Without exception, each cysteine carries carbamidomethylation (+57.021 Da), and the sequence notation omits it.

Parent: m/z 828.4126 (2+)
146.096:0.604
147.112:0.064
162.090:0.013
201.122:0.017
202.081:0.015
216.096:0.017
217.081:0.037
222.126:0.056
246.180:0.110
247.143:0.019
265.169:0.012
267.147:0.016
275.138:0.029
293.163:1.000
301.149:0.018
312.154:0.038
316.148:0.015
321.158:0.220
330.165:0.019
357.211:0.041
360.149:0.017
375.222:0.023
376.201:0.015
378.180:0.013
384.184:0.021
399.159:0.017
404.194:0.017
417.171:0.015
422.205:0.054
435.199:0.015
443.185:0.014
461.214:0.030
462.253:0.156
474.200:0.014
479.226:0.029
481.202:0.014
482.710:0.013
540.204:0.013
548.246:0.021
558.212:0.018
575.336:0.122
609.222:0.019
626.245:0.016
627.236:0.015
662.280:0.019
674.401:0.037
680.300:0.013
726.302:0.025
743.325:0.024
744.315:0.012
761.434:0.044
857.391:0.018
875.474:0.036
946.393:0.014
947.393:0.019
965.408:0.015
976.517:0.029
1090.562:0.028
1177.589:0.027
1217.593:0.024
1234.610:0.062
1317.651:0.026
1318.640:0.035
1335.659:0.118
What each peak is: y1 +K (147.112) | y2 +V (246.180) | y3 +E (375.222) | y4 +S (462.253) | y5 +I (575.336) | y6 +V (674.401) | y7 +S (761.434) | y8 +N (875.474) | y9 +T (976.517) | y10 +N (1090.562) | y11 +S (1177.589) | y12 +G (1234.610) | y13 +T (1335.659) | b2 +[+26.0157]-FF (321.158) | b3 +T (422.205) | b4 +G (479.226) | b6 +SN (680.300) | y3-H2O (357.211) | y12-NH3 (1217.593) | y13-H2O (1317.651) | y13-NH3 (1318.640) | b3-H2O (404.194) | b4-H2O (461.214) | b5-H2O (548.246) | b6-H2O (662.280) | a1 (146.096) | a2 (293.163) | int IS (201.122) | int SN (202.081) | int NT (216.096) | int SE (217.081) | int NSV (301.149) | int ISE-H2O (312.154) | int SEV (316.148) | int ISE (330.165) | int TGSN (360.149) | int SNTN (417.171)
Sequence: [+26.0157]-FFTGSNTNSVISEVK 0.85
Calculated mass: 1654.8203 Da | Matched intensity: 87% | Backbone bonds with an ion: 13 of 14 | Organism: Flavobacterium johnsoniae

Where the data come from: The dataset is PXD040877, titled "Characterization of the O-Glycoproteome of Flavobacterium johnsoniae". Sample: Flavobacterium johnsoniae UW101. The sample: strain: UW101; material: soluble fraction; extract: SDS-PAGE gel bands, trypsin digest. Proteins were subjected to digestion with trypsin. Spectrometer: Orbitrap Fusion Lumos.